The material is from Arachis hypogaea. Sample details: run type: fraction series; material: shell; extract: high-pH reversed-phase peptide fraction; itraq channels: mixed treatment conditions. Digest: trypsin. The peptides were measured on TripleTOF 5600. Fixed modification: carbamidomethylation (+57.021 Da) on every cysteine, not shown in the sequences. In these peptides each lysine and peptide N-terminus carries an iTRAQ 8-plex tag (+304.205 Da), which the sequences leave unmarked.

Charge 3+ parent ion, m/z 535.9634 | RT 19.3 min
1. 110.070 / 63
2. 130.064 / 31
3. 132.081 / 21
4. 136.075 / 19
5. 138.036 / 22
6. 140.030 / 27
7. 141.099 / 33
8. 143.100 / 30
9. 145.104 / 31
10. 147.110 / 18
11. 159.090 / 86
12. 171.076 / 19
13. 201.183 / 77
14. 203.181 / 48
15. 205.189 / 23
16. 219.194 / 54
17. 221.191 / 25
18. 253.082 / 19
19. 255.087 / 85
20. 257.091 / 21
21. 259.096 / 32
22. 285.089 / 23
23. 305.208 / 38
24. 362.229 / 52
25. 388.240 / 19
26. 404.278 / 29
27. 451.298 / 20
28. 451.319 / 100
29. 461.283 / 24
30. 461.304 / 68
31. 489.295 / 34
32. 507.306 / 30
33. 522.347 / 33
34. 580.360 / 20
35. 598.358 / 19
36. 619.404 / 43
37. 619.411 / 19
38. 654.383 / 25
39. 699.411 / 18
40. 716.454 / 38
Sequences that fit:
- TTFWDAEK, probability 70%
- another sequence or form, probability 30%
Marked peaks: [(451.32, "y1"), (580.36, "y2"), (507.31, "b2"), (654.38, "b3"), (489.30, "b2-H2O"), (159.09, "imm. W")]